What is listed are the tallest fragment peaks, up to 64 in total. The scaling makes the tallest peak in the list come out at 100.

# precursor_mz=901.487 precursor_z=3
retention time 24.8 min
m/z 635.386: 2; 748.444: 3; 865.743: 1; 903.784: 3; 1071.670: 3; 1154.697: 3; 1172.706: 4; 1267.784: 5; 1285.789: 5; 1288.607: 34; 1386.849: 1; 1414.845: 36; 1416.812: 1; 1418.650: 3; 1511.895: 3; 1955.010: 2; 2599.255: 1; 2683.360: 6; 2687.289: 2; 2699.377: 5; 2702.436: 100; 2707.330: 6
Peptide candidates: {"LRVEHLPLLTIEPPSDSSVELSDR": 0.90}
Mods: none
Molecular formula: C118H196N32O40
Share of listed intensity explained: 86%
Backbone bonds with an ion: 6 of 23
From protein: IQ motif and SEC7 domain-containing protein 1 (Iqsec1, Q8R0S2)
Residues: 370-393
Species: Mus musculus
Residues the ladder does not order: L1-L6, P7-L9, P14-R24
Annotation:
1288.61,y12
1955.01,y18
748.44,b6
1071.67,b9
1172.71,b10
1285.79,b11
1414.85,b12
1511.90,b13
1154.70,b10-H2O
1267.78,b11-H2O
1386.85,a12
2702.44,prec

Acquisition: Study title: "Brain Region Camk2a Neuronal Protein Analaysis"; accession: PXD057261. Origin (species): Mus musculus. Sample details: extract: BONCAT-labelled protein enrichment (DBCO beads). The digest was prepared with trypsin. Instrument of acquisition: timsTOF Pro.